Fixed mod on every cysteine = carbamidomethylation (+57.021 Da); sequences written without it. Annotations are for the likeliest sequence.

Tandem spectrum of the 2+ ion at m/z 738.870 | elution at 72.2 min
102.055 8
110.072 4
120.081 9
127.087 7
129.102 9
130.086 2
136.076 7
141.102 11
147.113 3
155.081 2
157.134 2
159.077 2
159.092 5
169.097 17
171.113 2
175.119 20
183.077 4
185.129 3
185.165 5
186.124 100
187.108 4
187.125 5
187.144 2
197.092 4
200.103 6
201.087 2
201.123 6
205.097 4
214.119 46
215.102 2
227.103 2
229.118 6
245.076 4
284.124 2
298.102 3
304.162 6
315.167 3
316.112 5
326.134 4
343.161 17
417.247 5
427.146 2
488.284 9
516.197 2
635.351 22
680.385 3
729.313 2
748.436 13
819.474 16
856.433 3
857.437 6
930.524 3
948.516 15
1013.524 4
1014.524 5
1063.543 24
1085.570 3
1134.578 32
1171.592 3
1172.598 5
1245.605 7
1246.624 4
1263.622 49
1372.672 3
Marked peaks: 175.119 y1; 304.162 y2; 417.247 y3; 488.284 y4; 635.351 y5; 748.436 y6; 819.474 y7; 948.516 y8; 1063.543 y9; 1134.578 y10; 1263.622 y11; 214.119 b2; 343.161 b3; 729.313 b7; 1245.605 y11-H2O; 197.092 b2-NH3; 326.134 b3-NH3; 186.124 a2; 315.167 a3; 157.134 internal-AI-CO; 183.077 internal-EA-H2O; 185.129 internal-AI; 201.087 internal-EA; 201.123 internal-VE-CO; 229.118 internal-VE; 245.076 internal-DE; 298.102 internal-EAD-H2O; 316.112 internal-EAD; 102.055 immonium E; 120.081 immonium F
Best hit: NVEADEAIFALER
Posterior probability: 99%
Calculated mass: 1475.7256 Da
Explained intensity: 75%
Cleavages seen: 11 of 12
Taxon: Myxococcus xanthus
Measured neutral mass: 1475.725 Da

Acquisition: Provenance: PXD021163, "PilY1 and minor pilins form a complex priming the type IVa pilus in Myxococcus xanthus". The sample derives from Myxococcus xanthus DK 1622. Recorded for this sample: strain: DK1622 derivative. The proteins were cleaved with trypsin. Run on Q Exactive.